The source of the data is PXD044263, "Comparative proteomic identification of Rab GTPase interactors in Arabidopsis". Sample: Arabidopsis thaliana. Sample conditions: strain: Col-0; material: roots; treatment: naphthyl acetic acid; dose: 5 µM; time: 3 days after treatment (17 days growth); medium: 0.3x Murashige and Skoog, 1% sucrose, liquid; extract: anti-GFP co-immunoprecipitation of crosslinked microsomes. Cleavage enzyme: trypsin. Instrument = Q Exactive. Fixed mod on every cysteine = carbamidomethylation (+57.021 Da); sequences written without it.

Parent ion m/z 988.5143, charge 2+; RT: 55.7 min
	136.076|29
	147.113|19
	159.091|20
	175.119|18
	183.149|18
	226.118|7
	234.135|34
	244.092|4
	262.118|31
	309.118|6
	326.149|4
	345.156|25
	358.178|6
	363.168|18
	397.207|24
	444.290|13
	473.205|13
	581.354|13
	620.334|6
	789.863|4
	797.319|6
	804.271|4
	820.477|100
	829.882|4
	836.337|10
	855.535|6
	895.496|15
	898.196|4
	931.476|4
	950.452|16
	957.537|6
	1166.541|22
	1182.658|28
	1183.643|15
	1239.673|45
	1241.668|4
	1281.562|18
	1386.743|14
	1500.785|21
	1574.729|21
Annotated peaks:
175.12,y1 +R
444.29,y4 +GVL
581.35,y5 +H
820.48,y8 +PAA
957.54,y9 +H
1182.66,y11 +PQ
1239.67,y12 +G
620.33,y12(2+)
1386.74,y13 +F
1500.79,y14 +N
262.12,b2 +NF
363.17,b3 +T
345.16,b3-H2O
226.12,internal-PQ
Sequences that fit:
* NFTLNFGPQHPAAHGVLR 0.99
PTMs: none
Theoretical neutral mass: 1975.0177 Da
Mass error: -1.8 ppm
Share of listed intensity explained: 51%
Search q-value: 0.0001
Neutral mass: 1975.014 Da